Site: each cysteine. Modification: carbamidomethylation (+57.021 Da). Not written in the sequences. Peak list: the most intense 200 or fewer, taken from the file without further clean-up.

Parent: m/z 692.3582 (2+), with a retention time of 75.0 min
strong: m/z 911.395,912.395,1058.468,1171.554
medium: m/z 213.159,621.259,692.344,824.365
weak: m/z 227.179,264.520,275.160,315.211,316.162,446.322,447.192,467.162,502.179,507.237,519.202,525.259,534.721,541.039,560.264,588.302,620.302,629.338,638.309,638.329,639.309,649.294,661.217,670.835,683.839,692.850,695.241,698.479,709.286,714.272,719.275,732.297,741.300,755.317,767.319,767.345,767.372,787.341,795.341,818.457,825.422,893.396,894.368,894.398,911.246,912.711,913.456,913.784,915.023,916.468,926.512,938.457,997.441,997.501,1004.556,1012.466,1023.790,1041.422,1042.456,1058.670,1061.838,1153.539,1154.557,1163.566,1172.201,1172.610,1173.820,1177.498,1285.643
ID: VLLFSGENYWR
Est. probability: 0.99
Formula: C66H94N16O17
Monoisotopic mass: 1382.6983 Da
Matched intensity: 62%
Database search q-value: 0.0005
Neutral mass: 1382.702 Da
Order not fixed by the main ion series: V1-L2, N8-R11
Annotated peaks: y4 638.309, y5 767.345, y6 824.365, y7 911.395, y8 1058.468, y9 1171.554, b2 213.159, y3-NH3 507.237, y7-H2O 893.396, y7-NH3 894.368, y7-H2O 2+ 447.192, y9-H2O 1153.539, p-NH3 2+ 683.839, y4 isotope 639.309, y7 isotope 912.395

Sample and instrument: Cleaved with trypsin. MS instrument: timsTOF Pro.